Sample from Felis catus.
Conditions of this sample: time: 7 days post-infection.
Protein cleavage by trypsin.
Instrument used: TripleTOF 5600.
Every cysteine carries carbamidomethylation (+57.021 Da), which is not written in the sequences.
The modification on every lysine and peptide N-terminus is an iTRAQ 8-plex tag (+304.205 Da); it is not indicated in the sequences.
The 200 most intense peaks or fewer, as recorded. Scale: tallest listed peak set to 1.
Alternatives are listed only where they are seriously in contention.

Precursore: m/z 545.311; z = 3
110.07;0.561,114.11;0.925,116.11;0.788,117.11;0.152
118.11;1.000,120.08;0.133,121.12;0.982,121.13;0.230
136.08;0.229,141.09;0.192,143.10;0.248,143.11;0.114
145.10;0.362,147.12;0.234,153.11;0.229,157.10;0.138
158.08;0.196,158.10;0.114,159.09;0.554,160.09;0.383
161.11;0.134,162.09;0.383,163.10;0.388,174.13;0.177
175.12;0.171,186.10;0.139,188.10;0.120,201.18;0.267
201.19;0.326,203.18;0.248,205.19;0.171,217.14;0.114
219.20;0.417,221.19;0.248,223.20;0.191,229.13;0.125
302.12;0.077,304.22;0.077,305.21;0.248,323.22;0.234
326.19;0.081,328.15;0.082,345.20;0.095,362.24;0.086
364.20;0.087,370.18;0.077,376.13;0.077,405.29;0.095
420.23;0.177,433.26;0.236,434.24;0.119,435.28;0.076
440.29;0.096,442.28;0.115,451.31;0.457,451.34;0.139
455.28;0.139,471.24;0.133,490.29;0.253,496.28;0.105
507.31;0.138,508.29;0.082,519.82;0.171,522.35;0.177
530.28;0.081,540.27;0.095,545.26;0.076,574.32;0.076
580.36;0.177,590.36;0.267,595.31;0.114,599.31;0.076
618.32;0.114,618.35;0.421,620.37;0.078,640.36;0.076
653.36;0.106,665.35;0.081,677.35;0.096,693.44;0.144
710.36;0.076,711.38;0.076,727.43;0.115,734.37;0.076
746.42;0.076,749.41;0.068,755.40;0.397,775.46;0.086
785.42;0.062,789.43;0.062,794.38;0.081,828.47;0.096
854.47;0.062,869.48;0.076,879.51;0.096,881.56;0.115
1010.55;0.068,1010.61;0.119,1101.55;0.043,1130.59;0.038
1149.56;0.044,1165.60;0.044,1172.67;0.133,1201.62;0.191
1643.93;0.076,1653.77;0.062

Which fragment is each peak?
451.31 y1 +K, 580.36 y2 +E, 693.44 y3 +L, 879.51 y4 +W, 433.26 b1 +Q, 490.29 b2 +G, 618.35 b3 +Q, 755.40 b4 +H, 471.24 b5(2+) +W, 1165.60 b7-H2O, 590.36 a3, 110.07 imm. H, 159.09 imm. W, 305.21 intact tag, 114.11 tag reporter, 116.11 tag reporter, 117.11 tag reporter, 118.11 tag reporter, 121.12 tag reporter

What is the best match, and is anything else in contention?
QGQHWLEK
Confidence: 0.99

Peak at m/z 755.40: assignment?
m/z 755.40 is identified as b4, representing the first 4 residues (QGQH), charge 1+.

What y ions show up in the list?
y1, y2, y3 and y4.